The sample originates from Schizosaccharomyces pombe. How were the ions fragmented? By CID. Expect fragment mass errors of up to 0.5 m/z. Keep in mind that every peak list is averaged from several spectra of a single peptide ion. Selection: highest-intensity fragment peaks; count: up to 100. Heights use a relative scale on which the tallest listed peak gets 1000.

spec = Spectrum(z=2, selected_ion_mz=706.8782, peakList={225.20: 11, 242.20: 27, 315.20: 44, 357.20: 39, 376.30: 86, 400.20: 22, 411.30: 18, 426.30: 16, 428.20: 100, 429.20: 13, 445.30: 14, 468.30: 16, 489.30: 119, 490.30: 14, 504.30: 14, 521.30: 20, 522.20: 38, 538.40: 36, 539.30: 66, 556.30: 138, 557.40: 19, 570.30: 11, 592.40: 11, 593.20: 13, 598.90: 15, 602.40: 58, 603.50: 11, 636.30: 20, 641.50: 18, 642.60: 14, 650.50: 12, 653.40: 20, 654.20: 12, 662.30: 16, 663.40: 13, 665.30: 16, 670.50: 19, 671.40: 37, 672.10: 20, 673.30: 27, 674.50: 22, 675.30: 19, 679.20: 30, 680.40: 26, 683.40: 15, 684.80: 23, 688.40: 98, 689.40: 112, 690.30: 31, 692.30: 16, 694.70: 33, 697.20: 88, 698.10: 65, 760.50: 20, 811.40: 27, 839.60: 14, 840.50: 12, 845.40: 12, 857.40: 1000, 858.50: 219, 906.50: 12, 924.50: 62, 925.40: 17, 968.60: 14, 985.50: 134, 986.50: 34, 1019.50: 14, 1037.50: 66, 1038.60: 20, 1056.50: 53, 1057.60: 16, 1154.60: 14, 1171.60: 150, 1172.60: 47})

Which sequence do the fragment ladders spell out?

The precursor is at m/z 706.8782, its charge is 2+, and its neutral mass is 1411.742 Da.

y ions in order from the C-terminus, measured from water plus a proton (19.018):
y(n) 376.30: +357.28 = a gap, not read here
y(n) 489.30: +113.00 = L/I
y(n) 602.40: +113.10 = L/I
y(n) 673.30: +70.90 = A
y(n) 760.50: +87.20 = S
y(n) 857.40: +96.90 = P
y(n) 985.50: +128.10 = K/Q
y(n) 1056.50: +71.00 = A
y(n) 1171.60: +115.10 = D
Step from the final y ion to the whole peptide (MH+): 241.15 = a gap, perhaps K/Q + L/I

b series (read from the N-terminus; start 1.007, a proton):
b2 242.20: +241.19 = a gap, perhaps K/Q + L/I
b3 357.20: +115.00 = D
b4 428.20: +71.00 = A
b5 556.30: +128.10 = K/Q
b6 653.40: +97.10 = P
b8 811.40: +158.00 = a gap, perhaps A + S, or G + T
b9 924.50: +113.10 = L/I
b10 1037.50: +113.00 = L/I
From the last b ion to the whole peptide (MH+ - H2O): 357.24 = a gap, not read here

That gives (241.19 Da)DA(K/Q)PSALL(357.28 Da); these steps do not settle the rest. I and L are not distinguished.

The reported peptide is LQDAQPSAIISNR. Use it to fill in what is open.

LQ accounts for the 241.19 gap (calc. 241.143).
SNR accounts for the 357.28 gap (calc. 357.176).
Its calculated mass is 1411.742 Da, and the precursor gives 1411.742.

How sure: very strong
Ion assignments: 376.30 y3; 489.30 y4; 602.40 y5; 673.30 y6; 760.50 y7; 857.40 y8; 985.50 y9; 1056.50 y10; 1171.60 y11; 242.20 b2; 357.20 b3; 428.20 b4; 556.30 b5; 653.40 b6; 811.40 b8; 924.50 b9; 1037.50 b10; 538.40 b5-H2O; 539.30 b5-NH3; 400.20 a4; 429.20 b4 iso1; 490.30 y4 iso1; 557.40 b5 iso1; 603.50 y5 iso1; 858.50 y8 iso1; 925.40 b9 iso1; 986.50 y9 iso1; 1057.60 y10 iso1; 1172.60 y11 iso1